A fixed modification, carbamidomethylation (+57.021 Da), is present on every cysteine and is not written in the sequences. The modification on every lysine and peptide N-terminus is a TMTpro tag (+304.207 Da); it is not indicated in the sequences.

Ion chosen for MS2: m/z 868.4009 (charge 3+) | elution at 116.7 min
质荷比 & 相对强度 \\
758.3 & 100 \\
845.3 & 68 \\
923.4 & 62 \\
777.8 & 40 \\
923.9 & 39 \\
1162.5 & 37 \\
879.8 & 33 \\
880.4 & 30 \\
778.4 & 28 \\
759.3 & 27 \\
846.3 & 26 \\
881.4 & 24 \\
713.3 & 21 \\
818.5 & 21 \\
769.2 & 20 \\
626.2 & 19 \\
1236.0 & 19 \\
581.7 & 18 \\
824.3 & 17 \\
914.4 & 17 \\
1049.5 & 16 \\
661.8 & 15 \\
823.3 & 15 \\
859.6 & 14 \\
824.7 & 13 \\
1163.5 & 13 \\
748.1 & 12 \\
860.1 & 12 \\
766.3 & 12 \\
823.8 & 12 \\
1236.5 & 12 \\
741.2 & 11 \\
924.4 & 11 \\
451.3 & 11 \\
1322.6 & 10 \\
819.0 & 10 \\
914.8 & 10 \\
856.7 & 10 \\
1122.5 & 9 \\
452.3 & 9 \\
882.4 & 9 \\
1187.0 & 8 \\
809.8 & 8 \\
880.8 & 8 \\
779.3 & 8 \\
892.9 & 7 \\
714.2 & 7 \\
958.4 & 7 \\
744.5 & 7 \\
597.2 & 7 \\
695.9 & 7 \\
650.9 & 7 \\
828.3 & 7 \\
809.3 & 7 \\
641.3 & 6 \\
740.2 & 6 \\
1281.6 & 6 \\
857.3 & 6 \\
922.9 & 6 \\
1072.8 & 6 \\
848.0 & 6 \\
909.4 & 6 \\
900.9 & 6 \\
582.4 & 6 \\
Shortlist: {"FWQDPALCCYLSPGDEQVN": 0.99}
Mods: only the fixed ones | Formula: C109[13C]7H168N26[15N]2O36S2 | Monoisotopic mass: 2602.1793 Da | Backbone bonds with an ion: 10 of 18 | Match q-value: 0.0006 | From protein: Extracellular matrix protein 1 (ECM1, A0A5K1UPK1) | Location: 506-524 | Measured neutral mass: 2602.181 Da | Termini: one end was not made by the enzyme
Ions assigned: {"740.2": "y7-H2O", "741.2": "y7-NH3", "758.3": "y7", "759.3": "y7 isotope", "766.3": "b3", "823.3": "b10++", "828.3": "y8-NH3", "845.3": "y8", "846.3": "y8 isotope", "879.8": "b11++", "914.4": "b12-H2O++", "923.4": "b12++", "958.4": "y9", "1049.5": "b6", "1122.5": "b16++", "1162.5": "b7", "1163.5": "b7 isotope", "1187.0": "b17++", "1236.0": "b18++", "1281.6": "y11", "1322.6": "b8"}

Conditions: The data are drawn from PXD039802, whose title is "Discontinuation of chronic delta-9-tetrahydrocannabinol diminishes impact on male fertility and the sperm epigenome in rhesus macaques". In terms of species, the sample is from Macaca mulatta. The sample: run type: fraction series; material: seminal fluid; mixed conditions: pre-THC, moderate THC, heavy THC and post-discontinuation samples plus pooled reference. The proteins were cleaved with trypsin. Instrument | Orbitrap Fusion. MS2 resolution: low (0.5 m/z tolerance).